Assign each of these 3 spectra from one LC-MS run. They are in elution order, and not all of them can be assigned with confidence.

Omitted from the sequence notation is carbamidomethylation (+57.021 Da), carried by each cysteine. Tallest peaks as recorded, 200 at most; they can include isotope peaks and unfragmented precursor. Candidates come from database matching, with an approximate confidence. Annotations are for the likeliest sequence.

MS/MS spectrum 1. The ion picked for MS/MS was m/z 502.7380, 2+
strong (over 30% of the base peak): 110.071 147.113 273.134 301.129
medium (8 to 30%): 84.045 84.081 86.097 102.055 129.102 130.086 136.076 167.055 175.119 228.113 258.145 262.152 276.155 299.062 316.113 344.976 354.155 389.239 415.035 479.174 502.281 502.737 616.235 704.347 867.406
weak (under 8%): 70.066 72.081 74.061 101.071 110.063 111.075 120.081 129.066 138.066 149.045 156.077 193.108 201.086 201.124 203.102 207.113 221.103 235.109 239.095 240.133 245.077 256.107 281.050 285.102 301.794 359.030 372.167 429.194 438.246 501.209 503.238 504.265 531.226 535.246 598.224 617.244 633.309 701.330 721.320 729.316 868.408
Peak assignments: y1 = 147.113 | y2 = 276.155 | y3 = 389.239 | b2 = 245.077 | b5 = 616.235 | b6 = 729.316 | y1-18 = 129.102 | y1-17 = 130.086 | y2-18 = 258.145 | b5-18 = 598.224 | a1 = 102.055 | a6 = 701.330 | precursor^2 = 502.737 | internal WQG = 372.167 | Imm-E-18 = 84.045 | Imm-K-17 = 84.081 | Imm-L/I = 86.097 | Imm-Q = 101.071 | precursor^2 M+1 = 503.238 | b5 M+1 = 617.244
Likeliest peptide: EDWQGLEK
Certainty: very weak, 30%

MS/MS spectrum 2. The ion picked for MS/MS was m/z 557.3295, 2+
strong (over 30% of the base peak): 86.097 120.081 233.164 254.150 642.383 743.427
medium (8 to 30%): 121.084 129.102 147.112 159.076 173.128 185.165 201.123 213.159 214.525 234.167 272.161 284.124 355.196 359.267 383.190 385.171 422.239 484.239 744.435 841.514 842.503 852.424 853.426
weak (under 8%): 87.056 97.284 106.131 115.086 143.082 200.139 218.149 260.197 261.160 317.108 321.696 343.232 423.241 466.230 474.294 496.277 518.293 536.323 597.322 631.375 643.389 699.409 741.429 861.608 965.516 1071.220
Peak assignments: no assignments
Likeliest peptide: not identified

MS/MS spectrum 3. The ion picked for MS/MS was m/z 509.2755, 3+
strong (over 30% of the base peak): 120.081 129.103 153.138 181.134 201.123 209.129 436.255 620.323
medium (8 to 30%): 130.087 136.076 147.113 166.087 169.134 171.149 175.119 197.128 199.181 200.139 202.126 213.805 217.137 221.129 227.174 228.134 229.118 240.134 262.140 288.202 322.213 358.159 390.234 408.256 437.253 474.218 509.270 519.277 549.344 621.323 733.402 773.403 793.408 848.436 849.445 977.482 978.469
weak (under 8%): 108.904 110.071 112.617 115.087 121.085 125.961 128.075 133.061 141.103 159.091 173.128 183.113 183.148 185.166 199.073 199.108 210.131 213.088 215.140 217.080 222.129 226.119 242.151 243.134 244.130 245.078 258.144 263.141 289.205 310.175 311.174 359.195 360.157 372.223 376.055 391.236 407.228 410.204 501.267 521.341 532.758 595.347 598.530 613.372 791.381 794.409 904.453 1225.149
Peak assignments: no assignments
Likeliest peptide: not identified

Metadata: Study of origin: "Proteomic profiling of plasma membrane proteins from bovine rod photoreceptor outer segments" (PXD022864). The study covers Bos taurus and Mus musculus. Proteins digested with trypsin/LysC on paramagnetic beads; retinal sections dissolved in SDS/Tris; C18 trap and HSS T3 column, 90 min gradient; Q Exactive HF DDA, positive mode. Sample conditions: material: retina serial section; section number: 3. Digestion enzyme: trypsin. Fragment spectra were generated by HCD and measured on Q Exactive HF.